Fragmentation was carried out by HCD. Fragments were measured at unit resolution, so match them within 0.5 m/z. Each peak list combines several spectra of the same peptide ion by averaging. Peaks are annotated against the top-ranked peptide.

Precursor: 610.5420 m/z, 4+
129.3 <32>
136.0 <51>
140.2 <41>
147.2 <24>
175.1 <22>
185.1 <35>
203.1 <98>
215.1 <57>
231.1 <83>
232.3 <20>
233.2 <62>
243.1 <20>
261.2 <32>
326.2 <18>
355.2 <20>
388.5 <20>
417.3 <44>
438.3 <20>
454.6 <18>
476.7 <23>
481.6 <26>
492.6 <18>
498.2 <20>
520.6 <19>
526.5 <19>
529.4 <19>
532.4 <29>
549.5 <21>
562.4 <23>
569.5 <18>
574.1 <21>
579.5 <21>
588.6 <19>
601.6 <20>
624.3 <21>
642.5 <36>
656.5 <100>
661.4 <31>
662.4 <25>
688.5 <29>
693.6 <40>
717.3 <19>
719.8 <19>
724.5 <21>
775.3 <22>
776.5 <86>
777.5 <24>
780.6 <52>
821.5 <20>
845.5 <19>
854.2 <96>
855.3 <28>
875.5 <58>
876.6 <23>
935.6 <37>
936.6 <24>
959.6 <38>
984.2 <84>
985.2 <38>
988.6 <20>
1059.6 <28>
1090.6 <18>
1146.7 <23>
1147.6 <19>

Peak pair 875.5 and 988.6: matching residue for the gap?
The peaks are 113.1 apart, matching leucine or isoleucine (L/I) with residue mass 113.1.

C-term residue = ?
K, lysine.

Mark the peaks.
imm(Y) 136.0, y1 147.2, a2 203.1, b2 231.1, b3-H2O 326.2, y3 417.3, y7 2+ 438.3, y4 532.4, y10 2+ 574.1, y15 3+ 624.3, y11 2+ 642.5, y16 3+ 656.5, y5 661.4, y6 776.5, y6 isotope 777.5, y13 2+ 780.6, y14 2+ 854.2, y7 875.5, y7 isotope 876.6, y15 2+ 935.6, y16 2+ 984.2, y8 988.6, y9 1059.6, y10 1146.7, y10 isotope 1147.6

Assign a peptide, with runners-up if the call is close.
TEIEPYFFEHSAIVDEDNRK
Reliability: 99%
Alternative assignments: none in contention

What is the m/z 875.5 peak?
Peak at m/z 875.5, assigned y7: the last 7 residues (VDEDNRK), charge 1+.

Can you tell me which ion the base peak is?
The annotation at m/z 656.5 is y16 3+, which stands for the last 16 residues (PYFFEHSAIVDEDNRK), charge 3+.

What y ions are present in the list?
y1, y3, y4, y5, y6, y7, y8, y9, y10, y11, y13, y14, y15 and y16.